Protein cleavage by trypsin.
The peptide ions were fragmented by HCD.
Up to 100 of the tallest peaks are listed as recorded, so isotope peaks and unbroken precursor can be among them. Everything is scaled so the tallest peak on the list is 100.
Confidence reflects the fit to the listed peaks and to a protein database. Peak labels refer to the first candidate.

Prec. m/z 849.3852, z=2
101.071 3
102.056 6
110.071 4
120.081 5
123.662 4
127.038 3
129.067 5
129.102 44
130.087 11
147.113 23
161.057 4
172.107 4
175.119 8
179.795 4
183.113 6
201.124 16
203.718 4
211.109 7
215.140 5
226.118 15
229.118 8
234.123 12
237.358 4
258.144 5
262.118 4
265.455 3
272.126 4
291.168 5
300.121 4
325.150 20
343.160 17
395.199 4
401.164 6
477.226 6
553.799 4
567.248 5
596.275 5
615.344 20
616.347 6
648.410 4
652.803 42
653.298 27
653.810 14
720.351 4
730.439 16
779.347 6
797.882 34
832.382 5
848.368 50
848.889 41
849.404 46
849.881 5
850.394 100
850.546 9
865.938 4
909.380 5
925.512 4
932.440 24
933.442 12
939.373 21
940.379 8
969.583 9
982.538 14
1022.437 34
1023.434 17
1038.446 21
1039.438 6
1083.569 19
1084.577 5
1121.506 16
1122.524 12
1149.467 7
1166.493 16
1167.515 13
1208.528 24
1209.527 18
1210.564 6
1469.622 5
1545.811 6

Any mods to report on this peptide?
Negative.

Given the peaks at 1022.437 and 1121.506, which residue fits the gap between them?
Difference 99.069, in line with valine (V) (residue mass 99.068).

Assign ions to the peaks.
101.071 (imm Q), 102.056 (a1), 120.081 (imm F), 129.102 (y1-H2O), 130.087 (y1-NH3), 147.113 (y1), 201.124 (a2), 211.109 (b2-H2O), 229.118 (b2), 325.150 (b3-H2O), 343.160 (b3), 477.226 (y4), 779.347 (y7), 1022.437 (y9), 1023.434 (y9 isotope), 1121.506 (y10), 1208.528 (y11), 1209.527 (y11 isotope), 1469.622 (y13)

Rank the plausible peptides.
{"EVNFSVDQNTSSENK": "firm, 98%"}

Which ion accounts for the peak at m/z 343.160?
The ion observed at m/z 343.160 is b3. It represents the first 3 residues (EVN), charge 1+.

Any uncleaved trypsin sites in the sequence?
Zero missed sites.